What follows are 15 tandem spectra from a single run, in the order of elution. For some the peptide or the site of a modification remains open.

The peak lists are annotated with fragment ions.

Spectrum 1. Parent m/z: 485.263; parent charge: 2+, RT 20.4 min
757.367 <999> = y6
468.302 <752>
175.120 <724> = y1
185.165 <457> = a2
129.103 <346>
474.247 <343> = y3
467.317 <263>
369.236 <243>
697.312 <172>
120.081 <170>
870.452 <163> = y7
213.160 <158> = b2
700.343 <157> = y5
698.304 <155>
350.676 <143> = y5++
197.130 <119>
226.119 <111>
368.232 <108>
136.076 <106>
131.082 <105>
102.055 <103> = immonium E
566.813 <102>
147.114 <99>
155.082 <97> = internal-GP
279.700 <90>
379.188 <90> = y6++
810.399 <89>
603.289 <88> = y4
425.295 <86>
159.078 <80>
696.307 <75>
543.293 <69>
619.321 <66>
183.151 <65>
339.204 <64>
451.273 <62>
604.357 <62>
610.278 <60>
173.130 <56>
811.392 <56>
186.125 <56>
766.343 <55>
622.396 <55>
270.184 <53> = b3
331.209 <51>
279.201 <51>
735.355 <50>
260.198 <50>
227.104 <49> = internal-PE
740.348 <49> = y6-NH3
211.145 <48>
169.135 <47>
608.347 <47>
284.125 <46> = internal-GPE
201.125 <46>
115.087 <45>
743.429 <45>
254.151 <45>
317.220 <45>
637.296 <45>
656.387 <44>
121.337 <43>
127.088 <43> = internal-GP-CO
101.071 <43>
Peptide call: VLGPEPW[Oxidation]R, probability 65% / VLGPEP[Oxidation]WR, probability 10% / none of these, probability 25%
The fragments leave the site open.
Measured neutral mass: 968.511 Da

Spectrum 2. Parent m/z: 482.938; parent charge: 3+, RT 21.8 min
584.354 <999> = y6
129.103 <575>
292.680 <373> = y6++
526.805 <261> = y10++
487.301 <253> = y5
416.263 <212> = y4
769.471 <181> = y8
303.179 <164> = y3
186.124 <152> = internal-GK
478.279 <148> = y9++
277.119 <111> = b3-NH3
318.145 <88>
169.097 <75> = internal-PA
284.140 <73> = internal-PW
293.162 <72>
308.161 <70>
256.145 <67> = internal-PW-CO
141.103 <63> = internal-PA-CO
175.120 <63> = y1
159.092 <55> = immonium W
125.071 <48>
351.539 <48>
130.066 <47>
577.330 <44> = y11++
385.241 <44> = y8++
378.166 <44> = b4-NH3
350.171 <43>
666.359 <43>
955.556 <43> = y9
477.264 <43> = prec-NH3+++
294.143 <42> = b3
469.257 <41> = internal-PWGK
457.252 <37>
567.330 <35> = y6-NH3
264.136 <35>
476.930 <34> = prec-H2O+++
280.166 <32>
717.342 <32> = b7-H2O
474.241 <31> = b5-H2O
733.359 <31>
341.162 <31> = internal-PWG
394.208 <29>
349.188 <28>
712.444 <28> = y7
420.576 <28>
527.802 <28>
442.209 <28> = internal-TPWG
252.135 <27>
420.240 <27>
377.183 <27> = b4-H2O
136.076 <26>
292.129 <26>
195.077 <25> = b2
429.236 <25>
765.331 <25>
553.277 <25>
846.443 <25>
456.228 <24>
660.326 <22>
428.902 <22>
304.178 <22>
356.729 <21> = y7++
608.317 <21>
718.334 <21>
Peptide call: N[Ammonia-loss]PVTPWGKPALGAR, probability 70% / none of these, probability 30%
Measured neutral mass: 1445.792 Da

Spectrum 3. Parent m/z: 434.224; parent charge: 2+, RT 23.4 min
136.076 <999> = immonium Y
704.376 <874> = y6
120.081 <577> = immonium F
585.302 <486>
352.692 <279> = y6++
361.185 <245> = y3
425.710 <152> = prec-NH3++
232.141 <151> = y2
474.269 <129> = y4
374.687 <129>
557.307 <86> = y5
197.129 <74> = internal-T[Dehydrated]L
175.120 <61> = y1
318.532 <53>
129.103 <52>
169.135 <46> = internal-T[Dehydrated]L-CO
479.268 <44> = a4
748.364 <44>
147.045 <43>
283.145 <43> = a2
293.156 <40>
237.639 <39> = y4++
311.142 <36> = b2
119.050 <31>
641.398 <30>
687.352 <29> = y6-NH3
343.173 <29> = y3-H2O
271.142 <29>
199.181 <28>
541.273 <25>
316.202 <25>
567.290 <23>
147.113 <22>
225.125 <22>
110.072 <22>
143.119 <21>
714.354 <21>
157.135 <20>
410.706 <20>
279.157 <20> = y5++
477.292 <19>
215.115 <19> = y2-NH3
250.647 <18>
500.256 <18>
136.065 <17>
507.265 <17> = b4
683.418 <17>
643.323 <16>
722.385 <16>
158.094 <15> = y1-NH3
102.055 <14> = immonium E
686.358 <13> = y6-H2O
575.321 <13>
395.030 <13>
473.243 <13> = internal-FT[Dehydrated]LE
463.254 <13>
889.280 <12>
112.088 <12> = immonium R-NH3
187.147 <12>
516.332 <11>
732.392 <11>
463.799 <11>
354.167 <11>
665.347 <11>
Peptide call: YFT[Dehydrated]LEGR, probability 90%
Mods: dehydration on T3; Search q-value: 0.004; Measured neutral mass: 866.433 Da

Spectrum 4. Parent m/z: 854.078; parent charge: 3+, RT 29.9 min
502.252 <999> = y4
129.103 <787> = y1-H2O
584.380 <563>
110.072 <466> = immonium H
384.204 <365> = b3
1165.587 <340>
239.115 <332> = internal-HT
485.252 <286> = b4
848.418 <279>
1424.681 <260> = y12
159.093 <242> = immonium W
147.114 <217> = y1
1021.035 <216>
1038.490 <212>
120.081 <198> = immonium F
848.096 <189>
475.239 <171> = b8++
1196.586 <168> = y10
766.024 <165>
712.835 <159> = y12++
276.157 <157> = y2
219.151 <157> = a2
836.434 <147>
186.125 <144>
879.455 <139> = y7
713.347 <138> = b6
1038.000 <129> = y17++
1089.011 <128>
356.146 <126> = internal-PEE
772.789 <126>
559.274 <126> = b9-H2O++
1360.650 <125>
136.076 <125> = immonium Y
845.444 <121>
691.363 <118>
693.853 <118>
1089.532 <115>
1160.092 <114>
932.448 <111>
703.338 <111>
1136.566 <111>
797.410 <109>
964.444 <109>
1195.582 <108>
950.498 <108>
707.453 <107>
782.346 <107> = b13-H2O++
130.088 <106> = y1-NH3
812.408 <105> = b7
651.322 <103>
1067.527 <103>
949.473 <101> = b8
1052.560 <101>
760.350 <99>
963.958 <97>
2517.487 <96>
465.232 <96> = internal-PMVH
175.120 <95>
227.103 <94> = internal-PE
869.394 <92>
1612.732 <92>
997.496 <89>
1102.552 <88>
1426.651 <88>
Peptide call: FVHTPMVHWP[Oxidation]DSMVTYIPEEK via the M+1 peak, probability 50% / FVHTPMVHWPDSM[Oxidation]VTYIPEEK via the M+1 peak, probability 50%
The fragments leave the site open.
Measured neutral mass: 2559.212 Da (M+1 peak)

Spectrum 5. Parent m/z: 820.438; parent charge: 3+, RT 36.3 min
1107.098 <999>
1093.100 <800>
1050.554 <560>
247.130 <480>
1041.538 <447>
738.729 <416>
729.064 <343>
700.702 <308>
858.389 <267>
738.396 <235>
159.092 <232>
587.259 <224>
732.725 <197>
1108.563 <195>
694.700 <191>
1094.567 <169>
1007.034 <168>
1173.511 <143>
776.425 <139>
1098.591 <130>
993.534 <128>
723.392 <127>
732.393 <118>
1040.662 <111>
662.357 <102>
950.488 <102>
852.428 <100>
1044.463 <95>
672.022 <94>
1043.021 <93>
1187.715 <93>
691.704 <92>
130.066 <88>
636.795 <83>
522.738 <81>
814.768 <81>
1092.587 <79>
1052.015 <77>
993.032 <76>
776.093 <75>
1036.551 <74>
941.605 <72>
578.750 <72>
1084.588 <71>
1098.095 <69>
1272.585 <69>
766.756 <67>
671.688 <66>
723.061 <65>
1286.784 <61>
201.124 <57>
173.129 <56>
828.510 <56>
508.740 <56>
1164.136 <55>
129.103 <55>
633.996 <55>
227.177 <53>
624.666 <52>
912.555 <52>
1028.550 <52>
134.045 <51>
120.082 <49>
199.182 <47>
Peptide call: none found
Measured neutral mass: 2458.292 Da

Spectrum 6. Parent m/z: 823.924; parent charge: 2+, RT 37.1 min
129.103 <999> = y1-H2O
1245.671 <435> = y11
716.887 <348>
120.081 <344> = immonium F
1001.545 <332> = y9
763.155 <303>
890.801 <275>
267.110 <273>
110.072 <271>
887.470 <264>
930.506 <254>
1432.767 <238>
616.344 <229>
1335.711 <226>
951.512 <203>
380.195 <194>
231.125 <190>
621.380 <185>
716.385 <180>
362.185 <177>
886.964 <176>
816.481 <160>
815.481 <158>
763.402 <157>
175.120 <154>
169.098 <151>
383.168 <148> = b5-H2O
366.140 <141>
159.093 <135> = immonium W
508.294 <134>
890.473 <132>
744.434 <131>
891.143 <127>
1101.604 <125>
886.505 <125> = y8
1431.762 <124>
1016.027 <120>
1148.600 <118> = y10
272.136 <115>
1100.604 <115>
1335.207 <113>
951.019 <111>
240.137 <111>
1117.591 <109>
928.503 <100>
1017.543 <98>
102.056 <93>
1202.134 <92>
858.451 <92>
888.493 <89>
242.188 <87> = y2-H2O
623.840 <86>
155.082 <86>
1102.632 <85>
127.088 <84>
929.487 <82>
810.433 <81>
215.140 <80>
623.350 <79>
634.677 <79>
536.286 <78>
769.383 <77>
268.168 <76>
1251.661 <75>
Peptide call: GGTGQPFDWQLAAGLK via the M+1 peak, probability 90%
Mods: none; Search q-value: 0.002; Measured neutral mass: 1645.833 Da (M+1 peak)

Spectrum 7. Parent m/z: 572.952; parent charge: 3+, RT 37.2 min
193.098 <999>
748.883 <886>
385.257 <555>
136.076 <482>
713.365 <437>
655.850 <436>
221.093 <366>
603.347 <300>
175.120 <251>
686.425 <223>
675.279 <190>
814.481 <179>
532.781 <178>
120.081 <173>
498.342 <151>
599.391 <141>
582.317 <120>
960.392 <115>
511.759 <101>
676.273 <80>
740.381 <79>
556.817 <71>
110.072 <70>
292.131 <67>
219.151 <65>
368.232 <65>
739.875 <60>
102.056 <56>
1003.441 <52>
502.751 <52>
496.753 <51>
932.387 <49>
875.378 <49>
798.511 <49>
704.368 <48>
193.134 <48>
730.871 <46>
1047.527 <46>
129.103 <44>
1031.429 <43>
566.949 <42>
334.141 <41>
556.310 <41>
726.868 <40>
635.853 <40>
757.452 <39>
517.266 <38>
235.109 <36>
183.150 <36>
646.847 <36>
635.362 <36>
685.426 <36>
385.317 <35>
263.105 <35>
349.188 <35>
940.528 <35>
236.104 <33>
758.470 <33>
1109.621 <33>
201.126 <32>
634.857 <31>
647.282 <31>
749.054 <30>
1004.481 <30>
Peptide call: not identified
Measured neutral mass: 1715.834 Da

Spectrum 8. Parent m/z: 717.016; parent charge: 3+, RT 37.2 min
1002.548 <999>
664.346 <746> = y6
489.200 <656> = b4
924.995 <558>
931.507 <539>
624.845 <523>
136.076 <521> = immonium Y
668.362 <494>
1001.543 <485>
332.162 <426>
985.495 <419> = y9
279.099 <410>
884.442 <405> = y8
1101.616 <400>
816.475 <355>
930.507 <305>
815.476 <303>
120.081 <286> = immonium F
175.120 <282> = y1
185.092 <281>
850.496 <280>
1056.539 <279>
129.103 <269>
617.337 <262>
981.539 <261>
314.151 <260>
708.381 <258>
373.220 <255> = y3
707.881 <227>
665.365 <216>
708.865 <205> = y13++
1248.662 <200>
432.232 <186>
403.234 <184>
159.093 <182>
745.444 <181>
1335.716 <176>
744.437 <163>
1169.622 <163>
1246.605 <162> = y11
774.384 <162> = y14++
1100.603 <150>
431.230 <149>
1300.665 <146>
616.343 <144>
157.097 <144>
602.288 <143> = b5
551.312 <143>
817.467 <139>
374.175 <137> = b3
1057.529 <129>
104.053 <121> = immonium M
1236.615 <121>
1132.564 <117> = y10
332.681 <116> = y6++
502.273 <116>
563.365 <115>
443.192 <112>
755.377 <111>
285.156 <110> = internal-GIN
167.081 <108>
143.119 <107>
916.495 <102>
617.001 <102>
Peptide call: [Glu->pyro-Glu]-EVYDLMGINFTGYPGHPTR, probability 75% / none of these, probability 25%
Measured neutral mass: 2148.026 Da

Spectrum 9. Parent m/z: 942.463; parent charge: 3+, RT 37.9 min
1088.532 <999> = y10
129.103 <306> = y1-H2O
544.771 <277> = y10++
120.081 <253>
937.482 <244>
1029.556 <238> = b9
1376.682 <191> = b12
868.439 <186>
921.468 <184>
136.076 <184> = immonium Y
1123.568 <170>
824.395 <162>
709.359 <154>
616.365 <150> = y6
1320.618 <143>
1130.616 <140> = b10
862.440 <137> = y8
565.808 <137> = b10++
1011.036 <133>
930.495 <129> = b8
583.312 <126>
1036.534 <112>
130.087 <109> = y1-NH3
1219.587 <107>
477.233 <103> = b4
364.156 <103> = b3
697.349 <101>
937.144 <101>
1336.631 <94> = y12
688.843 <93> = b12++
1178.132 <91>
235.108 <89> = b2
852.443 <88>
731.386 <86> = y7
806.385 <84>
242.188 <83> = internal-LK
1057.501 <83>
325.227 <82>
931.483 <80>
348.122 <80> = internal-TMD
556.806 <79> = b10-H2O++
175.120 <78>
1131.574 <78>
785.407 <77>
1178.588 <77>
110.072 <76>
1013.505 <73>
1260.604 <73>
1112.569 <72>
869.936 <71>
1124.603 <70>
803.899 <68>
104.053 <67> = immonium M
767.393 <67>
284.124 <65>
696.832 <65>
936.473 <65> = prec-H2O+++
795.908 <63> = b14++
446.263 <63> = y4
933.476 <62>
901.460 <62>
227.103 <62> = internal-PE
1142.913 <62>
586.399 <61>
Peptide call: YAELKPDIVTMDITM[Oxidation]PEMDGIEAVK, probability 85% / YAELKPDIVTM[Oxidation]DITMPEMDGIEAVK, probability 15%
The fragments leave the site open.
Mods: oxidation on M15; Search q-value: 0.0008; Measured neutral mass: 2824.367 Da

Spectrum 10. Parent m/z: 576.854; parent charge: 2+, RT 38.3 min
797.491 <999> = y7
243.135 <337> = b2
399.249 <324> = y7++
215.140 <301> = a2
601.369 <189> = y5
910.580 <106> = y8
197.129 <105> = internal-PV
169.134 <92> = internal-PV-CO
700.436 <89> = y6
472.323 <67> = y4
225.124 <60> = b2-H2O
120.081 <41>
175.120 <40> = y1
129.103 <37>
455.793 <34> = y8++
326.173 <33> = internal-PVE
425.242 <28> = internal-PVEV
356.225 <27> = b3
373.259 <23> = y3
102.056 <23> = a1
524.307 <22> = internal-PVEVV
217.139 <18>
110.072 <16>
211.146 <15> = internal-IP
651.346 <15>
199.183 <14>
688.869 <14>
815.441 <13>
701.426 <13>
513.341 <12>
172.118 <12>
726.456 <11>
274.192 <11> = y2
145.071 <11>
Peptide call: EIIPVEVVVR, probability 99%
Mods: none; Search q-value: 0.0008; Measured neutral mass: 1151.693 Da

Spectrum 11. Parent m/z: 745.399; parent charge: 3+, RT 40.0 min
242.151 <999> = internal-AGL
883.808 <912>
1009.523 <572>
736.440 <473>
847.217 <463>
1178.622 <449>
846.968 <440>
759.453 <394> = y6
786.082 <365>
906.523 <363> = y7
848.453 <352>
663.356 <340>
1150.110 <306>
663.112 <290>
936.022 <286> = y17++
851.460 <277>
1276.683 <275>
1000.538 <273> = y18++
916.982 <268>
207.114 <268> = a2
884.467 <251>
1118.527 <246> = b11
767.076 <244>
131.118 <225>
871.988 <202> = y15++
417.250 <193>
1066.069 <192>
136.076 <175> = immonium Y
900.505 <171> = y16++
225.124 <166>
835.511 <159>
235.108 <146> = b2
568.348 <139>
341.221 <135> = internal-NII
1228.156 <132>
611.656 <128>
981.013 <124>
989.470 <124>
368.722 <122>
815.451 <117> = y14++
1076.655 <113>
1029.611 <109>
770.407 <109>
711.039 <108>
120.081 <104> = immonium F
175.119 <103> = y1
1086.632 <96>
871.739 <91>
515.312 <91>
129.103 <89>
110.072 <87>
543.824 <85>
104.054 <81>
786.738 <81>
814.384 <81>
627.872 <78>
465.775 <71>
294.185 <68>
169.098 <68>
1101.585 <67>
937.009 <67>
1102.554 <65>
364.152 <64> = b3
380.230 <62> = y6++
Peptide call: AYEAGLGRGENPIFPNIIFR, probability 90%
Mods: none; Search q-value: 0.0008; Measured neutral mass: 2233.175 Da

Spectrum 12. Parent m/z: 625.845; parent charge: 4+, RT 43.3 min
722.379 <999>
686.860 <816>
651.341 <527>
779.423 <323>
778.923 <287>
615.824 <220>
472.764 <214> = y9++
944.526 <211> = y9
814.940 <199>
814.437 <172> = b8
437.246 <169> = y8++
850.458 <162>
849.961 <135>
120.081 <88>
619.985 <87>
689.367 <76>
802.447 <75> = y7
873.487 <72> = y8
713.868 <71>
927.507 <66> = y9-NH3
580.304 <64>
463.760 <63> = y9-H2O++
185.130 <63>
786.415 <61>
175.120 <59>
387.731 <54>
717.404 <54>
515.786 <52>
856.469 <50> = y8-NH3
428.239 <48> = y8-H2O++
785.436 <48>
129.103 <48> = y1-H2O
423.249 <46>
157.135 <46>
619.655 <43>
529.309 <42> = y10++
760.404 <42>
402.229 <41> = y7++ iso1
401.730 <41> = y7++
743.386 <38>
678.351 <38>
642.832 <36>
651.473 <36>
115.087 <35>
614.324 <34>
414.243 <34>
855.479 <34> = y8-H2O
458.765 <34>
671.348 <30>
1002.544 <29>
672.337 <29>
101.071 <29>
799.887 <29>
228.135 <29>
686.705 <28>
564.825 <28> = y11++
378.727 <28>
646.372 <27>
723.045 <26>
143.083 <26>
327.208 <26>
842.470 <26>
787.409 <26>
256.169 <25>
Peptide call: E[Methyl]AILASNTSALSISALAAATSRPE[Methyl]K, probability 20% / E[Methyl]AILASNTSALSISALAAATSR[Methyl]PEK, probability 15% / none of these, probability 65%
The fragments leave the site open.
Measured neutral mass: 2499.351 Da

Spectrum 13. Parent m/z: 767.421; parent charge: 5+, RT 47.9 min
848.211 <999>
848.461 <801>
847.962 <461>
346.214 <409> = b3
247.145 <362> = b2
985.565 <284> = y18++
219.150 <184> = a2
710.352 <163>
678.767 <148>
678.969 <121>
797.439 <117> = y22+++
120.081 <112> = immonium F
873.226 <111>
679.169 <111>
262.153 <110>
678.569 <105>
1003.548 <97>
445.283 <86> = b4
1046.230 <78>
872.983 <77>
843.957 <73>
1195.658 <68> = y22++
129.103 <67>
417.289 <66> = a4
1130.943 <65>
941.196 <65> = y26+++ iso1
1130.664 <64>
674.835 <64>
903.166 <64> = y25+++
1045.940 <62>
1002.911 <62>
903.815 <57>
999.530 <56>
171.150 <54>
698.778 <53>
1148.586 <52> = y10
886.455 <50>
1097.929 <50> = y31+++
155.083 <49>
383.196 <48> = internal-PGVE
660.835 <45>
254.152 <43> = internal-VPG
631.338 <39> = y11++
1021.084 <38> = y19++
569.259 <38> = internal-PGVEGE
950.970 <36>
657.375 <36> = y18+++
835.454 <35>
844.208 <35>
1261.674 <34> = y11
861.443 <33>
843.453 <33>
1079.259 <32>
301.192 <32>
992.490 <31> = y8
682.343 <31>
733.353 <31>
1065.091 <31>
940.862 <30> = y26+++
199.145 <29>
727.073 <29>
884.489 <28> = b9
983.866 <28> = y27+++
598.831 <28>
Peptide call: FVVVPGVEGELGFLPDHAPLVSALKIGVM[Oxidation]KVQED[Methyl]GR, probability 20% / FVVVPGVEGELGFLPDHAPLVSALKIGVM[Oxidation]KVQE[Methyl]DGR, probability 10% / FVVVPGVEGELGFLPDHAPLVSALKIGVM[Oxidation]K[Methyl]VQEDGR, probability 5% / none of these, probability 65%
The fragments leave the site open.
Measured neutral mass: 3832.069 Da

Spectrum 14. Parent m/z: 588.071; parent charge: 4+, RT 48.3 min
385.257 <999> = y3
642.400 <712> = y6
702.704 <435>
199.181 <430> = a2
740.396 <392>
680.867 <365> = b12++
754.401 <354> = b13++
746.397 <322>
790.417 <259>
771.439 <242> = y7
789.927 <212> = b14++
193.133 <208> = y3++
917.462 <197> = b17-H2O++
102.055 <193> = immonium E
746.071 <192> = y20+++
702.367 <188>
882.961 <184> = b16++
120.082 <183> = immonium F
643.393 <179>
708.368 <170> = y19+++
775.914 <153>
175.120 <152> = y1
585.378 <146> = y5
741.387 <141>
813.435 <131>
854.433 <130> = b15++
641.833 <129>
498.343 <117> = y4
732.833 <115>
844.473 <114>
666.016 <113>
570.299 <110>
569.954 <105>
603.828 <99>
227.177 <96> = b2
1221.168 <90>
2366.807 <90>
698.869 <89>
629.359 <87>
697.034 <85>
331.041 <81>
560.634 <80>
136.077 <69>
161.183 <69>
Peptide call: LLQNKEVELVVGFAEGSLPLR and a calcium ion in place of two protons (+37.947 Da), position not fixed by the fragments, probability 90%
Measured neutral mass: 2348.255 Da

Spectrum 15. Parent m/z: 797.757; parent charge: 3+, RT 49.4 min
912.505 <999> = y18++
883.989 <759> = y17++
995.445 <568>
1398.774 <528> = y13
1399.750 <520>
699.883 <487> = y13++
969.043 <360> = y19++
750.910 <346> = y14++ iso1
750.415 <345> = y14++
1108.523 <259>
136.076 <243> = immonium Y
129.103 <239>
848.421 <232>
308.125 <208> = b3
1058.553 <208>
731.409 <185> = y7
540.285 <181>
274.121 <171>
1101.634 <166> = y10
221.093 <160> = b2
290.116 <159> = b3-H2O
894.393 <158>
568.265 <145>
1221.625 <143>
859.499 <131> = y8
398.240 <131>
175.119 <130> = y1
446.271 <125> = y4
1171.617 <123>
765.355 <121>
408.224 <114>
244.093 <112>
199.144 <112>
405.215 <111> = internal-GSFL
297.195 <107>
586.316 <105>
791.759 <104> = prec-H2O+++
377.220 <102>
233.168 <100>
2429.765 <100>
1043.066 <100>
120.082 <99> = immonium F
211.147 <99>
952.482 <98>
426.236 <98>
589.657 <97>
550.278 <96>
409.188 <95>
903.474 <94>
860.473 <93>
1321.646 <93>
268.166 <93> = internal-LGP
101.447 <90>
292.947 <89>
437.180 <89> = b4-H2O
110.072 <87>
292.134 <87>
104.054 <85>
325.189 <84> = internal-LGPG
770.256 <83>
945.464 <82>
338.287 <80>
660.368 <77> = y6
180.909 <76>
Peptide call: YGSFLGPGLTPGE[Methyl]LEKAVDSLAR, probability 85% / none of these, probability 15%
Mods: methylation on E13; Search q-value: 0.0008; Measured neutral mass: 2390.249 Da

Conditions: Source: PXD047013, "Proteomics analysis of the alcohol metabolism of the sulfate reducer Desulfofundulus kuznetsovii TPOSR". organism=Desulfofundulus sp. TPOSR. Cell pellets sonicated in Tris-HCl, reduced (DTT), denatured (urea), alkylated (acrylamide), protein aggregation capture on magnetic beads, trypsin digestion, C8 cleanup; nanoLC C18 50 min gradient, Orbitrap Exploris 480 MS/MS, label-free quantification. Experimental condition: strain: TPOSR (DSM 110707); genome: GCF_011393055.1; material: cells; treatment: lactate (20 mM) as electron donor; time: mid-exponential phase. The peptides result from digestion with trypsin. Acquisition details: instrument Orbitrap Exploris 480, fragmentation HCD.